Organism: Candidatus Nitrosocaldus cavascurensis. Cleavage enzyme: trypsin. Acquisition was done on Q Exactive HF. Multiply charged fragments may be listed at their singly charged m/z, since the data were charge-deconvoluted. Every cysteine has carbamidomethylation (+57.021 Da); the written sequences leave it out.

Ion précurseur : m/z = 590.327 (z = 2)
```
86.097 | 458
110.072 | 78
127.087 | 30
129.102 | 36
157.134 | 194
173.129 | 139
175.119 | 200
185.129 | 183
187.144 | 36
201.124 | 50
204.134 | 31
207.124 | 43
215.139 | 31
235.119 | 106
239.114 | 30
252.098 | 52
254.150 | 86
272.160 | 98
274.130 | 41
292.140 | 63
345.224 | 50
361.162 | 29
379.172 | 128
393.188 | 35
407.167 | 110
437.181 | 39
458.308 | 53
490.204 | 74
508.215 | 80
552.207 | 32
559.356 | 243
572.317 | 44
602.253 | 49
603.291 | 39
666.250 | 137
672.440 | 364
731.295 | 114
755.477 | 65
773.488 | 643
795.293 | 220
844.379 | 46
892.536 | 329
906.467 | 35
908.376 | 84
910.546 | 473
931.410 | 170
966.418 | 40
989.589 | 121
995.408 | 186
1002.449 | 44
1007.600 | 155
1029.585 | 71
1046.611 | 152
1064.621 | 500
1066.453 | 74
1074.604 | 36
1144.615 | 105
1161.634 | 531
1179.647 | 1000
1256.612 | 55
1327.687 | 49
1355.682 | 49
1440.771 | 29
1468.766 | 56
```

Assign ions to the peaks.
175.119 y1; 345.224 y3; 458.308 y4; 559.356 y5; 672.440 y6; 773.488 y7; 910.546 y8; 1007.600 y9; 1064.621 y10; 407.167 b4; 508.215 b5; 906.467 b9; 755.477 y7-H2O; 892.536 y8-H2O; 989.589 y9-H2O; 1046.611 y10-H2O; 252.098 b3-H2O; 490.204 b5-H2O; 603.291 b6-H2O; 379.172 a4; 1179.647 precursor; 157.134 internal-IA-CO; 185.129 internal-IA; 187.144 internal-TI-CO; 207.124 internal-PH-CO; 215.139 internal-TI; 235.119 internal-PH; 239.114 internal-HT; 292.140 internal-GPH; 393.188 internal-GPHT; 86.097 Imm-L/I; 110.072 Imm-H

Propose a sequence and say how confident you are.
DGPHTITIAVR
Reliability: 99%

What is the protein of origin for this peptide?
Putative subtilase family protein (NCAV_0189, A0A2K5AP55), residues 1546 to 1556.